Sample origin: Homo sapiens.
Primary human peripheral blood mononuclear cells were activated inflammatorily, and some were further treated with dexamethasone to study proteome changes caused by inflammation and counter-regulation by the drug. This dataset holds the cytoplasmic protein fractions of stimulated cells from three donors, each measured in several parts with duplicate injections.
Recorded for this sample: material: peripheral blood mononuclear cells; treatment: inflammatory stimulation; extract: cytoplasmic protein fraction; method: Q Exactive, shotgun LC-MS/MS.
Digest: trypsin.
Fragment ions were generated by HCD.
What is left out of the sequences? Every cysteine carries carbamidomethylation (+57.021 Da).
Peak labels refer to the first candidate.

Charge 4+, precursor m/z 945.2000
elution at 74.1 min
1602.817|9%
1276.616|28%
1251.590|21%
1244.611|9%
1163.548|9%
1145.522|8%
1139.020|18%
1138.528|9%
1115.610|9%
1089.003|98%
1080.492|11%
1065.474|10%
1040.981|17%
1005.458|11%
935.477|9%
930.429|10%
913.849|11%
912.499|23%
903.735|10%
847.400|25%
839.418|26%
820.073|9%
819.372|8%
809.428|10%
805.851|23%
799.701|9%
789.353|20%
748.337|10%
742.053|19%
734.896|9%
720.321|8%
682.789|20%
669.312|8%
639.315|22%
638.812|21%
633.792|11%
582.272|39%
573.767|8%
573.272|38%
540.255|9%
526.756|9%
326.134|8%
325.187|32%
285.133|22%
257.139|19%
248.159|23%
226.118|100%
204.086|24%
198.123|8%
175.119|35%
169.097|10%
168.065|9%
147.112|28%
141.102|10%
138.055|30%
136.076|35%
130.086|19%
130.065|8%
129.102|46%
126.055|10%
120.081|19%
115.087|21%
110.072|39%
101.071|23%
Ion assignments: 147.11 y1 +K; 248.16 y2 +T; 669.31 y5 +EYE; 1089.00 y20++; 1138.53 y21++ +V; 1251.59 y23++ +PQ[Deamidated]; 748.34 b7; 847.40 b8 +V; 1163.55 b11 +TSQ; 582.27 b11++; 1276.62 b12 +L; 638.81 b12++; 129.10 y1-H2O; 130.09 y1-NH3; 1080.49 y20-NH3++; 930.43 b9-H2O; 1145.52 b11-H2O; 573.27 b11-H2O++; 573.77 b11-NH3++; 226.12 int PAG; 325.19 int VPAG; 101.07 imm(Q); 110.07 imm(H); 136.08 imm(Y); 639.32 b12++ iso1
Ranked matches: {"SDVTHHAVTSQLPQ[Deamidated]VPAGAGSRPIGEQEEEEYETK": "75%", "SDVTHHAVTSQLPQVPAGAGSRPIGEQ[Deamidated]EEEEYETK": "5%"}
Protein: E3 ubiquitin-protein ligase HECTD1 (HECTD1, Q9ULT8)
Precursor neutral mass: 3776.771 Da